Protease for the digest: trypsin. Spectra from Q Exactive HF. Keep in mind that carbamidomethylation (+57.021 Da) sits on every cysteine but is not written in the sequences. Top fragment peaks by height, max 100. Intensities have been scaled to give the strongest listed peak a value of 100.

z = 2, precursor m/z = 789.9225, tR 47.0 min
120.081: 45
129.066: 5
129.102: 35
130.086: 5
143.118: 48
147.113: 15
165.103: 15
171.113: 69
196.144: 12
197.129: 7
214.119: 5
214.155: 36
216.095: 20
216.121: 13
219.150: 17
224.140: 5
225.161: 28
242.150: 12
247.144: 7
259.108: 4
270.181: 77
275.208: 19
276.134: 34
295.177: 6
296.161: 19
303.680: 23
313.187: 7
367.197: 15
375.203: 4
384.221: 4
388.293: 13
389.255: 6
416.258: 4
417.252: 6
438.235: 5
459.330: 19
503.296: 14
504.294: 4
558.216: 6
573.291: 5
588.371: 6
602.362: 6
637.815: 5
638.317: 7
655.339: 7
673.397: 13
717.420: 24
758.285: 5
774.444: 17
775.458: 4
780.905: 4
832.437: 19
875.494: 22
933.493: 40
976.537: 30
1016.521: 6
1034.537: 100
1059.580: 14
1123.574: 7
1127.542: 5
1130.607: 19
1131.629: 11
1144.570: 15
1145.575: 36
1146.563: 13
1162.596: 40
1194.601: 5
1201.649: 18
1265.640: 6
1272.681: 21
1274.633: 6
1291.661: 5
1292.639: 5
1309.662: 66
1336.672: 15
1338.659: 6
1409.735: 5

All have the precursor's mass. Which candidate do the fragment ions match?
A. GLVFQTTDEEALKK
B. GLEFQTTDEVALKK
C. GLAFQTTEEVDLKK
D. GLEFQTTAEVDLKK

Choice A, GLVFQTTDEEALKK. b and y ions matched: 15 for A, 5 for B, 5 for C and 4 for D.

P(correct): 99%
Fragment ions: 1034.537 [y9]; 270.181 [b3]; 171.113 [b2]; 1309.662 [y11]; 143.118 [a2]; 120.081 [immonium F]; 933.493 [y8]; 1162.596 [y10]; 1145.575 [y10-NH3]; 129.102 [y1-H2O]; 276.134 [internal FQ]; 717.420 [y6]; 832.437 [y7]; 459.330 [y4]; 275.208 [y2]; 219.150 [internal VF-CO]; 147.113 [y1]; 1144.570 [y10-H2O]; 388.293 [y3]; 247.144 [internal VF]; 655.339 [y11++]; 1016.521 [y9-H2O]; 389.255 [a4]; 417.252 [b4]; 588.371 [y5]; 1292.639 [y11-NH3]; 573.291 [y10-NH3++]; 130.086 [y1-NH3]; 1291.661 [y11-H2O]; 375.203 [internal VFQ]
Probable co-eluting peptide: QIAAAM[Oxidation]TTTAVSGLAR, charge 2, m/z 789.42; its peaks: 242.150 [b2]; 313.187 [b3]; 503.296 [y5]; 602.362 [y6]; 673.397 [y7]; 774.444 [y8]; 875.494 [y9]; 976.537 [y10]; 1123.574 [y11]